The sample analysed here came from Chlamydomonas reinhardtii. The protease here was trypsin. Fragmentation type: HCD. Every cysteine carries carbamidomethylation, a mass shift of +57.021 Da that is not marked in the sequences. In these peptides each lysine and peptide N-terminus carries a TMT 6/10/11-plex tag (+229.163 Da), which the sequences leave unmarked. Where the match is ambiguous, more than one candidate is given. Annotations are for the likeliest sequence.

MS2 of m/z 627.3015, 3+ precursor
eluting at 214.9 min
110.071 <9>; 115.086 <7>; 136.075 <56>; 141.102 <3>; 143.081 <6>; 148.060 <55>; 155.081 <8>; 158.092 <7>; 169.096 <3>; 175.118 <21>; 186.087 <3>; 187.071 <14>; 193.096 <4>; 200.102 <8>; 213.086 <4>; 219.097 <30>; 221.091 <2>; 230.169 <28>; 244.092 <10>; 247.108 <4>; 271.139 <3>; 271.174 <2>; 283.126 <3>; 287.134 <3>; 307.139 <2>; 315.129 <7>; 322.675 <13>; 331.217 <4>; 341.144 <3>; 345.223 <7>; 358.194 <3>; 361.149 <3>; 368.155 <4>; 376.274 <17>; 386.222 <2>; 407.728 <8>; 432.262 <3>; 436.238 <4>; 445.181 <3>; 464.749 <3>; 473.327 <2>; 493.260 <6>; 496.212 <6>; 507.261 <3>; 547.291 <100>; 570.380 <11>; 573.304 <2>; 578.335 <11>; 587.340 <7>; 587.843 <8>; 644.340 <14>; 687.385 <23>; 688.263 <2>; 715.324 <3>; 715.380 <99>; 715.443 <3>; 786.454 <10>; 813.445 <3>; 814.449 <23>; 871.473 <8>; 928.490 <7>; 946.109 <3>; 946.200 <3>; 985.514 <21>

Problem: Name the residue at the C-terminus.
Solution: E = glutamate.

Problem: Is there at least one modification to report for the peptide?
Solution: No, nothing to report.

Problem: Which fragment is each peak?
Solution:
148.060,y1 +E
219.097,y2 +A
331.217,b1 +T
432.262,b2 +T
547.291,b3 +D
644.340,b4 +P
715.380,b5 +A
814.449,b6 +V
871.473,b7 +G
928.490,b8 +G
985.514,b9 +G
687.385,a5
786.454,a6
115.086,AA-CO internal
141.102,PA-CO internal
143.081,AA internal
169.096,PA internal
186.087,GAG internal
187.071,GE internal
193.096,GY-CO internal
200.102,GAA internal
213.086,DP internal
221.091,GY internal
244.092,GEG internal
271.139,VGGG internal
315.129,GAGE internal
136.075,Y immonium
230.169,whole tag

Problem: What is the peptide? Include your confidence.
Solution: {"TTDPAVGGGYGAGEGAAAE": "99%"}

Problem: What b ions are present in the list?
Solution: b1, b2, b3, b4, b5, b6, b7, b8 and b9.

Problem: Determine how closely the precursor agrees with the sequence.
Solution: The m/z should be 627.3006 in theory, so the error is +1.5 ppm.